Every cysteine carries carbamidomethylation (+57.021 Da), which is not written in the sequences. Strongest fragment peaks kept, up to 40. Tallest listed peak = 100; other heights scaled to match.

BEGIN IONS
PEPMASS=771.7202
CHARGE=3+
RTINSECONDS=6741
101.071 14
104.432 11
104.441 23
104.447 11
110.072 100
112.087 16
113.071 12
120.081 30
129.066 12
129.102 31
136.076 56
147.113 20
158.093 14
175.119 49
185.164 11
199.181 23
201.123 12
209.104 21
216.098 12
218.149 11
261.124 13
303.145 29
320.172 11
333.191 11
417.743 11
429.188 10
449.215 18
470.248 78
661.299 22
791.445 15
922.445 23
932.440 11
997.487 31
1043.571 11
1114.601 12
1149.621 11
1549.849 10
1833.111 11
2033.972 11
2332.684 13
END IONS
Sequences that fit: {"YREPDASIVERPAMLDHASR": "90%"}
Modifications: none; Mass error: +2.4 ppm; Protein match: L-lactate permease (L490_0738, A0ABR4RGD5); Observed mass: 2312.139 Da; Order not shown by the fragments: Y1-R2, P4-D5, A6-I8, V9-R11, P12-D16, A18-S19
Peak labels:
175.119	y1+ +R
333.191	y3+ +AS
470.248	y4+ +H
997.487	y9+
320.172	b2+ +YR
449.215	b3+ +E
661.299	b5+ +PD
932.440	b8+ +ASI
922.445	b16++
158.093	y1-NH3+
303.145	b2-NH3+
2033.972	b18-H2O+
201.123	SI internal
209.104	HA internal
110.072	immonium H
112.087	immonium R-NH3
136.076	immonium Y

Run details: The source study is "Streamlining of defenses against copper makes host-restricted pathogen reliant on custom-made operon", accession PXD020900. Organism: Bordetella bronchiseptica. Experimental condition: material: cells; medium: Stainer-Scholte medium. Digestion protease: trypsin. The spectra were recorded on Q Exactive.